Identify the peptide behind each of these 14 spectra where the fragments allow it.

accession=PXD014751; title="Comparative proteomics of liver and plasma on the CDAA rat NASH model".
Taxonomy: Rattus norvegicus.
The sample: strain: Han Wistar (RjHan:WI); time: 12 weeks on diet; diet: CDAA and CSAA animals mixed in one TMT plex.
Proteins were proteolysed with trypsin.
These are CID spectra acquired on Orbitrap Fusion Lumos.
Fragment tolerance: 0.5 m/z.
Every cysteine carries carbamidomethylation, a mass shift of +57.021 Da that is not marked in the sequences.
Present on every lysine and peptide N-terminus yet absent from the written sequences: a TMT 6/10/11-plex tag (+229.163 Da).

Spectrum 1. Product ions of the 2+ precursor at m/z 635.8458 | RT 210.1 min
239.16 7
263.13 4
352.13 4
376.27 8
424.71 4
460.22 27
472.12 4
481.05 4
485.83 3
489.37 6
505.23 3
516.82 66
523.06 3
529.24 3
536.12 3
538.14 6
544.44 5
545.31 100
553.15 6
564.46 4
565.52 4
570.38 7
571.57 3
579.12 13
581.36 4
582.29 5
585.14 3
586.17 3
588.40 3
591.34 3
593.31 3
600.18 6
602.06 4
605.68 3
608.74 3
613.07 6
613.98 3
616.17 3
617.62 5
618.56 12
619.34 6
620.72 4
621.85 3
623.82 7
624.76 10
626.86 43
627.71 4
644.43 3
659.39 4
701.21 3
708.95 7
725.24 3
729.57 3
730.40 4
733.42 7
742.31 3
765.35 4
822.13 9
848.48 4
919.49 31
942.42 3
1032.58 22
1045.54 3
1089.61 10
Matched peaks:
626.86  parent-H2O(2+)
919.49  b6
1032.58  b7
1089.61  b8
239.16  y2
733.42  b4
538.14  y5
352.13  y3
848.48  b5
Peptide call: LQYVDALGY
Confidence: near certain, 98%

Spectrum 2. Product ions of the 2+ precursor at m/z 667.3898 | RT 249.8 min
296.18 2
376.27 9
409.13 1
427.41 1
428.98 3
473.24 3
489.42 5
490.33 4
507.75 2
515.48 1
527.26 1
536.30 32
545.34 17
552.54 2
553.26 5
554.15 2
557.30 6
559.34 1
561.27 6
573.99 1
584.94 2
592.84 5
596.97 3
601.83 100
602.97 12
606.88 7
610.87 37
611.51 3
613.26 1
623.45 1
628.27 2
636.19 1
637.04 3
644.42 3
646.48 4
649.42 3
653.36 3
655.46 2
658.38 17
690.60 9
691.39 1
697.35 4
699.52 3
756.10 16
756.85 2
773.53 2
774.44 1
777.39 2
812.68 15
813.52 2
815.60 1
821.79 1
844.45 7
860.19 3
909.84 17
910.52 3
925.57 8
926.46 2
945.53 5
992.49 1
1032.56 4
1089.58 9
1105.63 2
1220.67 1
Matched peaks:
658.38  parent-H2O(2+)
1089.58  b9
844.45  b6
557.30  b3
945.53  b7
1032.56  b8
644.42  b4
Peptide call: DLVSSLTSGLL
Confidence: very likely, 90%

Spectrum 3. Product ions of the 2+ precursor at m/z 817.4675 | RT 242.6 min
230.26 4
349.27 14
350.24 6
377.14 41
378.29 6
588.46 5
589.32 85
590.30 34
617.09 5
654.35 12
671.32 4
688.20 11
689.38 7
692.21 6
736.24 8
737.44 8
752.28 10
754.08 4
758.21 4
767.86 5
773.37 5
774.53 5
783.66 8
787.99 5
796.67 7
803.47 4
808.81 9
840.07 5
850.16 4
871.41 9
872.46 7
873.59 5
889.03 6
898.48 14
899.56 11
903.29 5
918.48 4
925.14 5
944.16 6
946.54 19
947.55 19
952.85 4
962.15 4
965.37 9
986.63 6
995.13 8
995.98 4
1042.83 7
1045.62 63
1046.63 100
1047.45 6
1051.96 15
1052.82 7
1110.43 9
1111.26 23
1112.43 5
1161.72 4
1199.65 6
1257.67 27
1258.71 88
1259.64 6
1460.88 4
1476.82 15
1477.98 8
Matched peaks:
589.32  b3
1045.62  y9
377.14  b1
590.30  b3 iso1
1257.67  y11
946.54  b6
898.48  y8
349.27  a1
688.20  y6
736.24  b4
378.29  b1 iso1
1199.65  b9
671.32  y6-NH3
918.48  a6
Peptide call: FPDFPIPGVLFR
Confidence: toss-up, 50%

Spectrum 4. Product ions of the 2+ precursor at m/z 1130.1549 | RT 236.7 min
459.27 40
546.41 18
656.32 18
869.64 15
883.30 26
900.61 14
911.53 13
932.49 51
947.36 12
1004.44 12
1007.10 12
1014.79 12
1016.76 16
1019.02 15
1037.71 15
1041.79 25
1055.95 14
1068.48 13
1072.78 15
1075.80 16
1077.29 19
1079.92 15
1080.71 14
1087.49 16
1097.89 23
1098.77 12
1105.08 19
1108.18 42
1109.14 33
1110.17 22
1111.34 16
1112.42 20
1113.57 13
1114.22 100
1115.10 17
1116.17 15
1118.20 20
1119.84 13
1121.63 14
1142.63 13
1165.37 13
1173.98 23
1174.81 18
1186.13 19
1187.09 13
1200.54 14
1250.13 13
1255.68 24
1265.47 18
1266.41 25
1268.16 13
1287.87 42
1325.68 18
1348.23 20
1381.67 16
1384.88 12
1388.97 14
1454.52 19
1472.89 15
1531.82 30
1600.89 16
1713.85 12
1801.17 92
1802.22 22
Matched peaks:
1801.17  y14
459.27  b2
1531.82  y11
1255.68  y9
1802.22  y14 iso1
546.41  y3
1600.89  b12
1472.89  b11
900.61  y6
1004.44  b7
1384.88  y10
1713.85  b13
Peptide call: NN(+0.98)GVLFENQLLQIGLK
Confidence: very likely, 95%

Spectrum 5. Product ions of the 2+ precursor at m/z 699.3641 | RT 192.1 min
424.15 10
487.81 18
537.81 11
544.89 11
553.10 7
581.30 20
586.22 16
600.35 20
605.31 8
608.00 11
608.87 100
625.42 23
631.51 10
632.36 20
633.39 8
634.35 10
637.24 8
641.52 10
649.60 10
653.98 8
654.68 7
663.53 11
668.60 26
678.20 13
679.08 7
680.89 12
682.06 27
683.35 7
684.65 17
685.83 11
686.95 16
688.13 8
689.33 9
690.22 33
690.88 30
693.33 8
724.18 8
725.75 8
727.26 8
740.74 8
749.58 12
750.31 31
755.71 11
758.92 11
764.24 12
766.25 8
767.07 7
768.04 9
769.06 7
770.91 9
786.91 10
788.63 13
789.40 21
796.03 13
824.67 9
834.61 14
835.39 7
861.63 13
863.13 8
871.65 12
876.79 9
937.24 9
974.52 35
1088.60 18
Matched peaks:
974.52  b7
690.22  parent-H2O(2+)
632.36  b4
1088.60  b8
424.15  y3
766.25  y6
Peptide call: AAFIDNLNQY
Confidence: toss-up, 60%

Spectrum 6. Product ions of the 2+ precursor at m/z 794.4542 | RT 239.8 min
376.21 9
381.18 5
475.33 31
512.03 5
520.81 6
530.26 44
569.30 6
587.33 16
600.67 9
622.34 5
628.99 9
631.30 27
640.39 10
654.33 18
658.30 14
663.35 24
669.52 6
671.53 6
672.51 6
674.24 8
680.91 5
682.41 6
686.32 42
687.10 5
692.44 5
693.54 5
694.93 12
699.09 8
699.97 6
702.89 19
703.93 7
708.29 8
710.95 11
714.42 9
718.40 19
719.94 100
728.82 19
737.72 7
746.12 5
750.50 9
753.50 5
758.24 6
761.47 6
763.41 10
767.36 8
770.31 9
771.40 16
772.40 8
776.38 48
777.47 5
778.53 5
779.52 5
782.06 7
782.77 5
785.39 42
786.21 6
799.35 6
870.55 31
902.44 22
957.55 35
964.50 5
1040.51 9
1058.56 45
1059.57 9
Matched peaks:
1058.56  b8
530.26  y5
686.32  b4
785.39  parent-H2O(2+)
957.55  b7
870.55  b6
631.30  y6
902.44  y9
718.40  y7
587.33  b3
771.40  y8-H2O or a5
658.30  a4
1059.57  b8 iso1
1040.51  b8-H2O
799.35  b5
569.30  b3-H2O
Peptide call: DLEVIASTPTSLL
Confidence: near certain, 99%

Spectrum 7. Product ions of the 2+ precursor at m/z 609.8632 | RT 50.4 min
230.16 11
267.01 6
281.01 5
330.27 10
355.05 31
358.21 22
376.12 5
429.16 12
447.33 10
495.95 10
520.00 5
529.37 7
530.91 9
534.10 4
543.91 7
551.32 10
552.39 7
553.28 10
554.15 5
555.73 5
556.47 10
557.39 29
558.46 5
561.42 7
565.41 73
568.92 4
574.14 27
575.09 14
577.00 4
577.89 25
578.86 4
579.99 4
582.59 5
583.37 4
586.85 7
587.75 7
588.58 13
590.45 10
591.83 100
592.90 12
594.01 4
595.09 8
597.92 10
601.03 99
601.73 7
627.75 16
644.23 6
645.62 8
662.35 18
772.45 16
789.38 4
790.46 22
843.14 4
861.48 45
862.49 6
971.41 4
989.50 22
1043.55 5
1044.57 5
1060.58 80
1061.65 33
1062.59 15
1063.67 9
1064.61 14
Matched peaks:
601.03  parent-H2O(2+)
861.48  y6
557.39  b3 or y3-H2O
790.46  y5
358.21  b1
662.35  y4
772.45  b5 or y5-H2O
429.16  b2
447.33  y2
330.27  a1
529.37  a3
862.49  y6 iso1
376.12  y1
Peptide call: QAQSQAK
Confidence: near certain, 99%

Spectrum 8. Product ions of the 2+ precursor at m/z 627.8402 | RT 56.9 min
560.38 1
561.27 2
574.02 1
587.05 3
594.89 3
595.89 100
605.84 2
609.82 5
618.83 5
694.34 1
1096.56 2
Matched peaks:
618.83  parent-H2O(2+)
561.27  b3
Peptide call: TTEM(+15.99)NGK
Confidence: toss-up, 45%

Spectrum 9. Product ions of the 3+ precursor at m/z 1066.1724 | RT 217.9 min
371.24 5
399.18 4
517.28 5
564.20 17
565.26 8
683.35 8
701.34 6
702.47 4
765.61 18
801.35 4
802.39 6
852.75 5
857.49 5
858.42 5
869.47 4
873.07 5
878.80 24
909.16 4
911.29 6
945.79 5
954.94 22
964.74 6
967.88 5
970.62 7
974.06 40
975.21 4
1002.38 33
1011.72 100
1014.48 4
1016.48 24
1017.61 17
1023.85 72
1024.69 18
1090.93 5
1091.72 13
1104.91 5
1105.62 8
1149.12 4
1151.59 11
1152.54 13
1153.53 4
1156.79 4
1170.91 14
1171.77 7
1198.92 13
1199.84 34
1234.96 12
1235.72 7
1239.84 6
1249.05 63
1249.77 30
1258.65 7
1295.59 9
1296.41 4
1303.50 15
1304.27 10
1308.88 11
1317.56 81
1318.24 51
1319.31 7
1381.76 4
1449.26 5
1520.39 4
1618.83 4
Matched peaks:
1317.56  b23(2+)
1023.85  b18(2+)
1249.05  b22(2+)
878.80  b23(3+)
1016.48  b8
765.61  b12(2+)
1017.61  b8 iso1
564.20  y5
1170.91  b20(2+)
1198.92  b21(2+)
1151.59  y10
565.26  y5 iso1
683.35  y6-H2O
1258.65  b10
802.39  b6
701.34  y6
517.28  b3
857.49  y8
1104.91  b19(2+)
1090.93  y20(2+)
909.16  b15(2+)
1014.48  b18-H2O(2+)
702.47  y6 iso1
Peptide call: ASEVGEVDLERDSSLGGDYMGVHPMGLF
Confidence: very likely, 90%

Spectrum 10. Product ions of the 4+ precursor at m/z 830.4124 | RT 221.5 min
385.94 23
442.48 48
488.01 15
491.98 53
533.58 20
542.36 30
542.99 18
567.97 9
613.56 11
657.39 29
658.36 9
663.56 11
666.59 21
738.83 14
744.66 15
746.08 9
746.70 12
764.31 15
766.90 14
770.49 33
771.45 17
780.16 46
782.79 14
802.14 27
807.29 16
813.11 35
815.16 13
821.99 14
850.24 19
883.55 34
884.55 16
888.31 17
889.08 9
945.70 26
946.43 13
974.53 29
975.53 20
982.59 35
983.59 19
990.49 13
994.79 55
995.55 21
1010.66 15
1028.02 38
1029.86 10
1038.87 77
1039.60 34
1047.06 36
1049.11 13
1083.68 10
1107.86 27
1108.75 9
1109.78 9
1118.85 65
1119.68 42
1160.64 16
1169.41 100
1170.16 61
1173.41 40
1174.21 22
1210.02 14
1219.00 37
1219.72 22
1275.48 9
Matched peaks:
1169.41  y20(2+)
1038.87  y18(2+)
1118.85  y19(2+)
994.79  b16(2+)
1173.41  b19(2+)
1219.00  y21(2+)
813.11  y21(3+)
982.59  b7
883.55  b6
770.49  b5
657.39  b4
974.53  y8
1107.86  b18(2+)
802.14  y13(2+)
945.70  y16(2+)
975.53  y8 iso1
983.59  b7 iso1
771.45  b5 iso1
888.31  y23(3+) or y15(2+)
884.55  b6 iso1
764.31  y6
488.01  y8(2+)
1083.68  b8
658.36  b4 iso1
Peptide call: AVQELLVTCGEDTADRPEMPIFQHIGY
Confidence: near certain, 99%

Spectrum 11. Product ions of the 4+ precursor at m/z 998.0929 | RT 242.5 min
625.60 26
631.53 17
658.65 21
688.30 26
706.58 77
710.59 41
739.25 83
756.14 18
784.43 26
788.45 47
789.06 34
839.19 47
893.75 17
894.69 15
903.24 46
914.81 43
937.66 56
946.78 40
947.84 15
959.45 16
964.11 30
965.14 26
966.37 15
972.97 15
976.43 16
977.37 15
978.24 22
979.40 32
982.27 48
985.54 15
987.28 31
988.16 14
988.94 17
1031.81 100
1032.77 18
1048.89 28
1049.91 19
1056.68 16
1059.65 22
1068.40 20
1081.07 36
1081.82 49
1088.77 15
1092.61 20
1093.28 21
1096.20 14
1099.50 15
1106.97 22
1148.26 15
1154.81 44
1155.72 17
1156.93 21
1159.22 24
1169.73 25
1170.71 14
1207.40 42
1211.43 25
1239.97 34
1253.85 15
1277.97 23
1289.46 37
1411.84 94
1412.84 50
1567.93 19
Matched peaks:
1031.81  b16(2+)
1411.84  y11
739.25  y7 or b10(2+)
706.58  y11(2+)
1412.84  y11 iso1
839.19  b12(2+)
788.45  b11(2+)
903.24  b13(2+)
1154.81  b18(2+)
914.81  y15(2+)
1207.40  y21(2+)
710.59  b9(2+)
946.78  b14(2+)
1289.46  b21(2+)
1081.07  b17(2+)
1239.97  b20(2+)
964.11  y16(2+)
784.43  y13(2+)
1211.43  b19(2+)
1156.93  y20(2+)
1092.61  y19(2+)
1567.93  y13
756.14  y12(2+)
Peptide call: VLGKYASLEGVTQSVAVFLGVPFAKPPLGSLR via the M+1 peak
Confidence: very likely, 90%

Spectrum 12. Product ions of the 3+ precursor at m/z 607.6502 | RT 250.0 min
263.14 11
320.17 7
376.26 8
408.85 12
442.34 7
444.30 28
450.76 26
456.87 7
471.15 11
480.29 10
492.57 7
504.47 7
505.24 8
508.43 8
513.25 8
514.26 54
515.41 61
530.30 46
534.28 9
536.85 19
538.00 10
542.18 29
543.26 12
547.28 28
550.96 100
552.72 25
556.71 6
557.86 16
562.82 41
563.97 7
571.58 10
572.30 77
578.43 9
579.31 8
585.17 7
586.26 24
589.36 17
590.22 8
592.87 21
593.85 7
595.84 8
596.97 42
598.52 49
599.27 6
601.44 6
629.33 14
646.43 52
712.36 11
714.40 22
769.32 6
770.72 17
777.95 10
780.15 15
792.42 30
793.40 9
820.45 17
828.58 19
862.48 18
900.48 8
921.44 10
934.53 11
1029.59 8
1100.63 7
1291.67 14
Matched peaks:
515.41  b6(2+)
646.43  b8(2+)
530.30  y5
596.97  b7(2+)
792.42  y7
586.26  b3
714.40  b4
828.58  b12(2+)
780.15  b11(2+)
629.33  y6
1291.67  b8
263.14  y2
921.44  y8
793.40  y7 iso1
1029.59  b6
900.48  b5
320.17  y3
Peptide call: DIQQWEYVPLGPF
Confidence: very likely, 90%

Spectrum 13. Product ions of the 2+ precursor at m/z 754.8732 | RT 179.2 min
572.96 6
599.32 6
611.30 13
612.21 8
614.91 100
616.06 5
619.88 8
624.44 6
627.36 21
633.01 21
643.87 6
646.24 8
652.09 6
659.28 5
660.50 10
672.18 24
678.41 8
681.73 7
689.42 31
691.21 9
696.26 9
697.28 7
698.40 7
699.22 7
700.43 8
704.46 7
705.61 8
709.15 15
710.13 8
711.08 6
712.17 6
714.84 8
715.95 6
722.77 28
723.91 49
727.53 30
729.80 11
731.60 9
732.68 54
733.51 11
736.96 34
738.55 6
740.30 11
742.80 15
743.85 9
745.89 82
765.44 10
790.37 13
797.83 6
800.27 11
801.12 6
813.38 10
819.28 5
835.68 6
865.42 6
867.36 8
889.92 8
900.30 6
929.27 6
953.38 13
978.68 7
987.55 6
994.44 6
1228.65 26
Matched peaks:
745.89  parent-H2O(2+)
1228.65  b11
627.36  b5
813.38  b7
696.26  y6
698.40  b6
599.32  a5
Peptide call: AGVGIADSDNVDF
Confidence: likely, 75%

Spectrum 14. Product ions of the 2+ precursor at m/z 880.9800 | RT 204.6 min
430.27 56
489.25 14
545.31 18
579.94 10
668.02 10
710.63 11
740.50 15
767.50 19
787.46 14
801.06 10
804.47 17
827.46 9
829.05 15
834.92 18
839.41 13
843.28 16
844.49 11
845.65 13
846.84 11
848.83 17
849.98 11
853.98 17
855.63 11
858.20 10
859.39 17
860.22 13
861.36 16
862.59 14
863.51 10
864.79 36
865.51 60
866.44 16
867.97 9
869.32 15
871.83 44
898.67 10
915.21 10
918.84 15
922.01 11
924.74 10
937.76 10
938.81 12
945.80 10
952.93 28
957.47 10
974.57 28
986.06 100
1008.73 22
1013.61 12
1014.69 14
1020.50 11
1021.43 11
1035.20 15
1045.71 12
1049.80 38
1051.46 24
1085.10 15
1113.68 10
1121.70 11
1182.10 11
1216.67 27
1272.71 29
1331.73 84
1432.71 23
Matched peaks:
1331.73  b10
430.27  y4
871.83  parent-H2O(2+)
1272.71  y12
974.57  b7
1216.67  b9
1432.71  y13
545.31  y5
804.47  b5
861.36  b6
489.25  b2
787.46  y7
957.47  y9
Peptide call: VCPFAGILEN(+0.98)GVVR
Confidence: near certain, 99%